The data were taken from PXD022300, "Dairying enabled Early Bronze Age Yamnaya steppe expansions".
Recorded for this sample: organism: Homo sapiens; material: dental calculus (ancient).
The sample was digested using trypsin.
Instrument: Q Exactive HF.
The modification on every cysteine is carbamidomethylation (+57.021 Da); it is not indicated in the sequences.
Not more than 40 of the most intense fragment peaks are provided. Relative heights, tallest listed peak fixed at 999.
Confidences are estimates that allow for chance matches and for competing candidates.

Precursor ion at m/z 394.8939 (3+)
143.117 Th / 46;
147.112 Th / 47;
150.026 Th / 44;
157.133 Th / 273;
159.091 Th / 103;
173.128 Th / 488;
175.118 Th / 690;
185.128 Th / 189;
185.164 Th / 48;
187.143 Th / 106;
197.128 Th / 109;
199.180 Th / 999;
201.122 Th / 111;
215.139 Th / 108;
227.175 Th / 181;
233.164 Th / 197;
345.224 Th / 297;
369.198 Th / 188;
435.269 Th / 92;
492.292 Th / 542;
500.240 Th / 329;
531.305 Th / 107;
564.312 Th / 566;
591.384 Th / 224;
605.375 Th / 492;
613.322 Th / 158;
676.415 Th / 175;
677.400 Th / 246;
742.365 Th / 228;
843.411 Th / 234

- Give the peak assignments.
  y1 +R at 175.118; y3 +GH at 369.198; y4 +M at 500.240; y5 +I at 613.322; y6 +E at 742.365; y7 +T at 843.411; b2 +II at 227.175; a2 at 199.180

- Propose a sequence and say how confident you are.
  IILTEIMGHR (99%)

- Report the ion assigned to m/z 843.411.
  The ion y7 accounts for m/z 843.411: the last 7 residues (TEIMGHR), charge 1+.

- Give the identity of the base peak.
  The signal at m/z 199.180 is annotated a2: the first 2 residues (II), charge 1+, minus CO.

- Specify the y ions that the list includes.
  y1, y3, y4, y5, y6 and y7.